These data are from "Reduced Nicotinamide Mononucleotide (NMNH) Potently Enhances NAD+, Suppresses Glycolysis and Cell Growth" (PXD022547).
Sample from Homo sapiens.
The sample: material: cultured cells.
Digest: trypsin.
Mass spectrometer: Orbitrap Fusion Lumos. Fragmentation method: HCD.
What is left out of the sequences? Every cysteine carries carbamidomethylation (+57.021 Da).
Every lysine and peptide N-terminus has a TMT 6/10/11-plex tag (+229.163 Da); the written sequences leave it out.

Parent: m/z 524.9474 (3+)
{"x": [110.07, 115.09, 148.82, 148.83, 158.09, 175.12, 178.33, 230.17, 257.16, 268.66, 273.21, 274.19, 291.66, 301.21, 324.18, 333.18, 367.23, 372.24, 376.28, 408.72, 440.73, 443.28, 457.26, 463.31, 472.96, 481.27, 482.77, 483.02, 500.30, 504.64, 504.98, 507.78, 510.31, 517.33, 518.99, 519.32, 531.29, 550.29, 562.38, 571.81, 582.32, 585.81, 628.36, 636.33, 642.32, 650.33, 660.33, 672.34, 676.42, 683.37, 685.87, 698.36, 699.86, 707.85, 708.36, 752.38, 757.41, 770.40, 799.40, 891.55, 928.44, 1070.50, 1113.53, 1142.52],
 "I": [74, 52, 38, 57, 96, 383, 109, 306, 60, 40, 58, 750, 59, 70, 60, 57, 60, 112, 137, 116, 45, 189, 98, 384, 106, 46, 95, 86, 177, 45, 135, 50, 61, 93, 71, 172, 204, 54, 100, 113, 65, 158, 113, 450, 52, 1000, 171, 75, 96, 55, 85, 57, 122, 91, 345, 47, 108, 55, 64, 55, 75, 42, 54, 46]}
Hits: {"AAAGQEREGAEVR": 0.99}
Chemical formula: C61[13C]4H110N21[15N]O23
Calculated mass: 1571.8219 Da
Mass error: -1.0 ppm
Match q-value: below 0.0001
Protein match: EH domain-binding protein 1-like protein 1 (EHBP1L1, Q8N3D4)
Position in protein: 500-512
Protein's organism: Homo sapiens
Peaks accounted for:
- 158.09: y1-NH3
- 175.12: y1
- 230.17: cleaved tag
- 257.16: y2-NH3
- 273.21: a1
- 274.19: y2
- 301.21: b1
- 372.24: b2
- 408.72: y7++
- 443.28: b3
- 457.26: b7++
- 500.30: b4
- 531.29: y5
- 550.29: b9++
- 585.81: b10++
- 628.36: b5
- 642.32: y6-H2O
- 650.33: b11++
- 660.33: y6
- 699.86: b12++
- 757.41: b6
- 799.40: y7-NH3
- 928.44: y8-NH3
- 1113.53: y10-NH3